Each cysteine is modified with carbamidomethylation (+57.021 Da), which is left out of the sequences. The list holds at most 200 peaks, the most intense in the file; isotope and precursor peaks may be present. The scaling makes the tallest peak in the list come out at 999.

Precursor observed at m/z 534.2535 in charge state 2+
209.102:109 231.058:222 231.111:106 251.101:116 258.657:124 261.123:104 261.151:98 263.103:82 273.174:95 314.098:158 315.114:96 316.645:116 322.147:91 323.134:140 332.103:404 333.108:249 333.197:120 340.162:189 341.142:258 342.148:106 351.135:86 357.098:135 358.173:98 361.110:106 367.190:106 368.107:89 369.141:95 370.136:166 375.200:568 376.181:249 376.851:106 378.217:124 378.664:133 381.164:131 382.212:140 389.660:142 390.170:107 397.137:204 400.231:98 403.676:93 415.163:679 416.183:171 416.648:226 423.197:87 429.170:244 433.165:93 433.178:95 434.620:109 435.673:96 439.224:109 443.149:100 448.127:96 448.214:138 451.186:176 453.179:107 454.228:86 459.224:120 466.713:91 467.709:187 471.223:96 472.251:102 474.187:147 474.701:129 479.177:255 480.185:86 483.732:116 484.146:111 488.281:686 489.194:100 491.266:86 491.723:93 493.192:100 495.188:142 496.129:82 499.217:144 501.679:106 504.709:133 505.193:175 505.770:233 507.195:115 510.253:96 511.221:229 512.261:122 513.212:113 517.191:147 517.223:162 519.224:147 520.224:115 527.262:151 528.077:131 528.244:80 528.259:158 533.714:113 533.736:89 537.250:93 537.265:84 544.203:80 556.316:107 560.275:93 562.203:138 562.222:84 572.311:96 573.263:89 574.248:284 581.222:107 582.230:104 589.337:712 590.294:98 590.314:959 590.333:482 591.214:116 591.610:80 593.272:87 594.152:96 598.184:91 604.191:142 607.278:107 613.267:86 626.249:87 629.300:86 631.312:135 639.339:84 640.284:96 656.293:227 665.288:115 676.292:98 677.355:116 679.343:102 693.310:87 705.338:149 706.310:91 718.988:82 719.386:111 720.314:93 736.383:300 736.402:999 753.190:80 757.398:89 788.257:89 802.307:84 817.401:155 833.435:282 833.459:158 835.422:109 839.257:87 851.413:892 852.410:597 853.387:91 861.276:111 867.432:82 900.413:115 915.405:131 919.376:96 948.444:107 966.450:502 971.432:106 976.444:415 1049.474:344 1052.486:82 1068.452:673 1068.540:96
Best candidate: TN(deam)DFTINNK, almost certain
Chemical formula: C45H70N12O18
Bond coverage: 7 of 8
Protein match: TonB-dependent receptor (CCNA_03227, A0A0H3CB54)
Position in protein: 241-249
Protein's organism: Caulobacter vibrioides
Precursor neutral mass: 1066.492 Da
Order not shown by the fragments: N8-K9
Fragment annotation: 261.15 = y2, 314.10 = b3-18, 332.10 = b3, 358.17 = y3-17, 375.20 = y3, 479.18 = b4, 483.73 = y8^2, 488.28 = y4, 562.20 = b5-18, 572.31 = y5-17, 589.34 = y5, 676.29 = b6-17, 693.31 = b6, 719.39 = y6-17, 736.40 = y6, 851.41 = y7, 852.41 = y7 M+1, 948.44 = y8-18, 966.45 = y8

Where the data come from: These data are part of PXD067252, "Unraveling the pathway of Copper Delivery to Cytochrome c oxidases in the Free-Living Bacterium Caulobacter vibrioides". Taxon: Caulobacter vibrioides NA1000. Recorded for this sample: strain: NA1000; material: whole cells. Proteolysis was carried out with trypsin. Spectra were acquired on timsTOF Pro.